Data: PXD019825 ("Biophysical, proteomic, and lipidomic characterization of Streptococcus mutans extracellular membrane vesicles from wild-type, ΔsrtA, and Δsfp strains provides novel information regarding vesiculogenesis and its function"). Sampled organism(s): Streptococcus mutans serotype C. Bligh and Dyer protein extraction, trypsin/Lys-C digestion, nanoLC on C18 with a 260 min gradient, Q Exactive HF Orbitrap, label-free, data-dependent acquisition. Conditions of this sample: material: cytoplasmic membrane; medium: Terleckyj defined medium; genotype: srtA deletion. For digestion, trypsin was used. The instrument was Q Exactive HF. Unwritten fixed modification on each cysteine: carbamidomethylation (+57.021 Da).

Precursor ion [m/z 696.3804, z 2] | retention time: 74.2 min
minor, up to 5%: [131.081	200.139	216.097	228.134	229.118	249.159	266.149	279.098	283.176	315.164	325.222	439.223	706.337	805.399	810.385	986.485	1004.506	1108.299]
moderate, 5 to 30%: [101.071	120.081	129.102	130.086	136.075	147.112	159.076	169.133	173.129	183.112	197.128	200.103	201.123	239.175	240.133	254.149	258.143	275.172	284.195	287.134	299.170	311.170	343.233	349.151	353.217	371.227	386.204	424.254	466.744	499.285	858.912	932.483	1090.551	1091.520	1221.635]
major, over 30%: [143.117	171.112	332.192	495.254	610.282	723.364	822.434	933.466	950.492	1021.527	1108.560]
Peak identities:
m/z 101.071: Imm-Q
m/z 129.102: y1-H2O
m/z 130.086: y1-NH3
m/z 131.081: internal SA-CO
m/z 136.075: Imm-Y
m/z 143.117: a2
m/z 147.112: y1
m/z 159.076: internal SA
m/z 171.112: b2
m/z 173.129: internal LS-CO
m/z 183.112: internal LS-H2O
m/z 200.103: internal AQ
m/z 200.139: internal QV-CO
m/z 201.123: internal LS
m/z 228.134: internal QV
m/z 229.118: internal LD
m/z 258.143: y2-NH3
m/z 275.172: y2
m/z 279.098: internal DY
m/z 284.195: b3
m/z 287.134: internal SAQ
m/z 299.170: internal AQV
m/z 315.164: y3-NH3
m/z 332.192: y3
m/z 343.233: a4
m/z 349.151: internal YGQ
m/z 353.217: b4-H2O
m/z 371.227: b4
m/z 386.204: internal SAQV
m/z 424.254: b5-H2O
m/z 466.744: y8-H2O(2+)
m/z 495.254: y4
m/z 610.282: y5
m/z 706.337: y6-NH3
m/z 723.364: y6
m/z 805.399: y7-NH3
m/z 822.434: y7
m/z 932.483: y8-H2O
m/z 933.466: y8-NH3
m/z 950.492: y8
m/z 1004.506: y9-NH3
m/z 1021.527: y9
m/z 1090.551: y10-H2O
m/z 1108.560: y10
m/z 1221.635: y11
Hits:
- GLLSAQVLDYGQK (very strong)
Theoretical neutral mass: 1390.7456 Da
Matched intensity: 87%
Bonds covered: 11 of 12
Protein: Xaa-Pro dipeptidyl-peptidase (pepX, Q8DVS2)
Neutral mass: 1390.746 Da
Residues whose order the peaks leave open: G1-L2